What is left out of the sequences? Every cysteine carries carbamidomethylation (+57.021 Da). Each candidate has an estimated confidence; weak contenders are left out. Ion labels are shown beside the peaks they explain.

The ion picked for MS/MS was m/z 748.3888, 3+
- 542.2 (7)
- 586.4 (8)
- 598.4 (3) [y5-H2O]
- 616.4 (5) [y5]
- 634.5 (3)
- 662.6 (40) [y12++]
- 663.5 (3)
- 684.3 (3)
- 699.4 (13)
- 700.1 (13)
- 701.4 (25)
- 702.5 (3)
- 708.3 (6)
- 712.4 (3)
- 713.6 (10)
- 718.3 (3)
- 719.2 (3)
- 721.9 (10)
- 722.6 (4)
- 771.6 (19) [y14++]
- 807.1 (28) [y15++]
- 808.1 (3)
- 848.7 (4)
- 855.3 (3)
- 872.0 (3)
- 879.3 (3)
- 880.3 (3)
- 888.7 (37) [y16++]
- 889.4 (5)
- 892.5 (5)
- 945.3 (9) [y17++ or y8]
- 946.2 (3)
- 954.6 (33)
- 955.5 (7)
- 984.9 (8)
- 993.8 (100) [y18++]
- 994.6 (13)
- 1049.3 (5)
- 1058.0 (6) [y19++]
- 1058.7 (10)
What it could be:
1. KEPLYAAFPGSHLTN[Deamidated]GDLRR (medium)
Neutral mass: 2242.145 Da

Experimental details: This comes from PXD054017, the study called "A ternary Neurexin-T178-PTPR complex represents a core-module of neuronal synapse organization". Species in the dataset: Mus musculus and Rattus norvegicus. Experimental condition: material: brain membrane fraction; treatment: affinity purification with anti-NRX1A; method: Orbitrap Elite, CID top10. Peptides were generated by digestion with trypsin. Ions fragmented via CID. Fragments were measured at unit resolution, so match them within 0.5 m/z.